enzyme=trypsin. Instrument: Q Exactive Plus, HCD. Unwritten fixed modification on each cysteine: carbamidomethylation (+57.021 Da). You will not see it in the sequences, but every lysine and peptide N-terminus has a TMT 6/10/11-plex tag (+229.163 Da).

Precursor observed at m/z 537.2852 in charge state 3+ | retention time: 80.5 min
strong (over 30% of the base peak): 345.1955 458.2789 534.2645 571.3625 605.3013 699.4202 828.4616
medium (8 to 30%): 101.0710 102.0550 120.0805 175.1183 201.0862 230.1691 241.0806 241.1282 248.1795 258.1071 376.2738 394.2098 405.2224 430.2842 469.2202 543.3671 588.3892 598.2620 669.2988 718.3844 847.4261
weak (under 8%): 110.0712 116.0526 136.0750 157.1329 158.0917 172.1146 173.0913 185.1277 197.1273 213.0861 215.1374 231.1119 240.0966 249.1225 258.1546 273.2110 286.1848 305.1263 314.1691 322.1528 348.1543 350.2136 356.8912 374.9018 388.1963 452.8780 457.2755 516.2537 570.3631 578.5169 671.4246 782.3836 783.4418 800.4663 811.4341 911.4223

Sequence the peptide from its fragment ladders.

The precursor at m/z 537.2852 with charge 3+ has a neutral mass of 1608.834 Da.

The y series is read from the C-terminus and starts from water plus a proton (19.018):
y1 175.1183: +156.1005 = R
y2 322.1528: +147.0345 = M(+15.99)
y3 469.2202: +147.0674 = F
y4 598.2620: +129.0418 = E
y5 669.2988: +71.0368 = A
y6 782.3836: +113.0848 = L/I
y7 911.4223: +129.0387 = E
From the last y ion to the whole peptide (MH+): 698.42 = an open gap

b-ion ladder, read starting at the N-terminus, from a single proton (1.007):
b1 345.1955: +344.1882 = D with the terminal +229.16
b2 458.2789: +113.0834 = L/I
b3 571.3625: +113.0836 = L/I
b4 699.4202: +128.0577 = Q
b5 828.4616: +129.0414 = E

With a calculated mass of 1608.838 Da, DLLQELAEFM(+15.99)R is the matched peptide. These steps cannot tell L from I.

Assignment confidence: 99%
Identified fragments:
- 458.2789: b2+
- 571.3625: b3+
- 605.3013: y5-CH4SO+
- 345.1955: b1+
- 699.4202: b4+
- 828.4616: b5+
- 534.2645: y4-CH4SO+
- 405.2224: y3-CH4SO+
- 718.3844: y6-CH4SO+
- 669.2988: y5+
- 175.1183: y1+
- 101.0710: immonium Q
- 102.0550: immonium E
- 430.2842: a2+
- 230.1691: intact tag
- 120.0805: immonium F
- 847.4261: y7-CH4SO+
- 469.2202: y3+
- 543.3671: a3+
- 598.2620: y4+
- 201.0862: int AE
- 258.1071: int QE
- 800.4663: a5+
- 258.1546: y2-CH4SO+
- 671.4246: a4+
- 158.0917: y1-NH3+
- 782.3836: y6+
- 173.0913: int AE-CO
- 240.0966: int QE-H2O
- 185.1277: int LA
- 157.1329: int LA-CO
- 314.1691: int ELA
- 911.4223: y7+
- 811.4341: b5-NH3+
- 322.1528: y2+
- 305.1263: y2-NH3+
- 348.1543: int AEF